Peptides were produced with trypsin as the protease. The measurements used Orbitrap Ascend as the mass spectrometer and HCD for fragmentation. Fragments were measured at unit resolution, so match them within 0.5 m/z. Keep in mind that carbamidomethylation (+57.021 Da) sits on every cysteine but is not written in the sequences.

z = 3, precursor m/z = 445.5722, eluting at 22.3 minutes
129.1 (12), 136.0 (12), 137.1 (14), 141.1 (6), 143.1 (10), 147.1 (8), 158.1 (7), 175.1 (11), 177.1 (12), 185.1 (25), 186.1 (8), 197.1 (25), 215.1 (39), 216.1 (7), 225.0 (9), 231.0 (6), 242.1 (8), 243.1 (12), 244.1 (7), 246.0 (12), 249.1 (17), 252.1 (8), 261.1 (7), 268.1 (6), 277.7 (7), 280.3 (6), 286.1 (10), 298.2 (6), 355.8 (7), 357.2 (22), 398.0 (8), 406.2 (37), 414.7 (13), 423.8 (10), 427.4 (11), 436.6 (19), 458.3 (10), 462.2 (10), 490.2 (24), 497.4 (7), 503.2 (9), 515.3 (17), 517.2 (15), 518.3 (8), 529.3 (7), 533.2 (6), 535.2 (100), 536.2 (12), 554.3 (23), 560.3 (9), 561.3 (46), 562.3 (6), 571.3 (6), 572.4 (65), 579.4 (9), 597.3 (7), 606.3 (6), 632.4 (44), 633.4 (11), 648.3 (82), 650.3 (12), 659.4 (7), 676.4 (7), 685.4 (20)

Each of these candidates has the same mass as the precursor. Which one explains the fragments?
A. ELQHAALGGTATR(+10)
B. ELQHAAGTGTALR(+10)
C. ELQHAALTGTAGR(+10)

The peptide is ELQHAALGGTATR(+10) (A).

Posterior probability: 0.99
Identified fragments: 572.4 is y6; 561.3 is b5-H2O; 632.4 is b6-H2O; 215.1 is a2; 185.1 is y1; 490.2 is b4-H2O or b10^2+; 357.2 is y3; 685.4 is y7; 515.3 is y5; 414.7 is y9^2+; 243.1 is b2; 650.3 is b6; 633.4 is b6-H2O isotope; 286.1 is y2; 458.3 is y4; 579.4 is b5; 268.1 is y2-H2O